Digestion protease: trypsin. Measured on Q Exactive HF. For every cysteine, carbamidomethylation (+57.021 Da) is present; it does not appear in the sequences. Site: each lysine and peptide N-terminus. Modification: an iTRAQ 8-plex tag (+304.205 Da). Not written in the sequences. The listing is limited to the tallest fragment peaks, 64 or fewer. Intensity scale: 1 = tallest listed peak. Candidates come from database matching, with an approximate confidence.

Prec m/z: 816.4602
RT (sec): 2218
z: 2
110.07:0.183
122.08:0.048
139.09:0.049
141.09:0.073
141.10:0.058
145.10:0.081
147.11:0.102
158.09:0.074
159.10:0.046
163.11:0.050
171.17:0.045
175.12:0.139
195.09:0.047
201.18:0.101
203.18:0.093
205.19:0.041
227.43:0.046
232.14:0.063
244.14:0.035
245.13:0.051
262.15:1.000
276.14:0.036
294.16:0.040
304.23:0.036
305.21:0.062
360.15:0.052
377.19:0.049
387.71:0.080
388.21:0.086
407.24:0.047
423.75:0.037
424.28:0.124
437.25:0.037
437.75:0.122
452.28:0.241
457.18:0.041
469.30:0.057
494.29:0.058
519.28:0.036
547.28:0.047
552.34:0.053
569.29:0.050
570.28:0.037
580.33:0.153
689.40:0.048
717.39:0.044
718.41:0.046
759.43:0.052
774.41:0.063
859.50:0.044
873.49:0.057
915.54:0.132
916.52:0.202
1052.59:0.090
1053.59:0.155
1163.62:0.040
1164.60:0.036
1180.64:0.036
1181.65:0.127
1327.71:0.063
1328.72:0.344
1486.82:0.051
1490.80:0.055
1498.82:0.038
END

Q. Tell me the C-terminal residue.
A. R, that is, arginine.

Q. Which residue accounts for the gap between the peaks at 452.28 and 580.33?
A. gap=128.05; residue=glutamine (Q); residue mass=128.06

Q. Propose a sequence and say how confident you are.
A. {"FQHGVIVAVDSR": "high, 99%"}

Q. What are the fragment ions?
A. y1 175.12, y2 262.15, y5 547.28, y7 759.43, y9 915.54, y10 1052.59, y11 1180.64, b1 452.28, b2 580.33, b3 717.39, b4 774.41, b5 873.49, y1-NH3 158.09, y2-H2O 244.14, y2-NH3 245.13, y3-NH3 360.15, y11-NH3 1163.62, a1 424.28, a2 552.34, a3 689.40, internal HG 195.09, internal HGVI 407.24, imm(H) 110.07, intact tag 305.21

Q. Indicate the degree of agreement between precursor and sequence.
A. The error is -2.4 ppm relative to the theoretical m/z of 816.4622.